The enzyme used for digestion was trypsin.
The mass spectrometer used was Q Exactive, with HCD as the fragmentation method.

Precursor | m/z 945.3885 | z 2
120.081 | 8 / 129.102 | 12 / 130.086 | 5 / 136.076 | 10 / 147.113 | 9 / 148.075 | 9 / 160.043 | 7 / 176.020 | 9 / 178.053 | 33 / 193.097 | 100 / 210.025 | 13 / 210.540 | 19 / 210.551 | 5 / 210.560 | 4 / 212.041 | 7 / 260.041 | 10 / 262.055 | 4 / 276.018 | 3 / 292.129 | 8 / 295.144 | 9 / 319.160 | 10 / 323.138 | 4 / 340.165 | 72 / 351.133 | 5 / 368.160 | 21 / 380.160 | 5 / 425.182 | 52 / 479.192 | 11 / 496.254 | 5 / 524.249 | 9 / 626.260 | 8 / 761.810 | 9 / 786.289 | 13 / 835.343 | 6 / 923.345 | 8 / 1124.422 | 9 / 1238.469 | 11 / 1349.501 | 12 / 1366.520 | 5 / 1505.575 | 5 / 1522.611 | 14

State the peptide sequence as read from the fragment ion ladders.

Precursor at m/z 945.3885 and 2+, hence neutral mass 1888.762 Da.

Starting from water plus a proton (19.018), the y series reads from the C-terminus:
y1 147.113: +128.095 = K
y3 319.160: +172.047 = a gap (could be D + G, in either order)
y4 479.192: +160.032 = C(+57.02)
y5 626.260: +147.068 = F
y6 786.289: +160.029 = C(+57.02)
y7 923.345: +137.056 = H
y9 1124.422: +201.077 = a gap (could be N + S, in either order)
y10 1238.469: +114.047 = N
y11 1366.520: +128.051 = Q
y? 1522.611: +156.091 = a gap (could be R, or G + V, in either order)
What is left from the last y ion to MH+: 367.16 = residues not identified by this step

The b ladder begins at 1.007 (a proton) and is read from the N-terminus:
b? 368.160: +367.153 = residues not identified by this step
b? 425.182: +57.022 = G
b? 524.249: +99.067 = V

Together the steps give (367.153 Da)GVQN(201.077 Da)HC(+57.02)FC(+57.02)(172.047 Da)K, with each open stretch written as its mass.

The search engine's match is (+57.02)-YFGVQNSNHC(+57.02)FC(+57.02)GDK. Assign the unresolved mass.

The gap of 367.153 is (+57.02)-YF, calculated 367.153.
The gap of 201.077 is SN, calculated 201.075.
The gap of 172.047 is GD, calculated 172.048.
Its calculated mass is 1888.762 Da, and the precursor gives 1888.762.

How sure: probable, 85%
Assignments: a1 193.097, a2 340.165, b3 425.182, b2 368.160, y13 1522.611, y6 786.289, y1-H2O 129.102, y11-NH3 1349.501, y4 479.192, y10 1238.469, Y immonium 136.076, y3 319.160, y13 2+ 761.810, y1 147.113, b4 524.249, y9 1124.422, y7 923.345, F immonium 120.081, y5 626.260, y14 2+ 835.343, a4 496.254, y13-NH3 1505.575, y1-NH3 130.086, y11 1366.520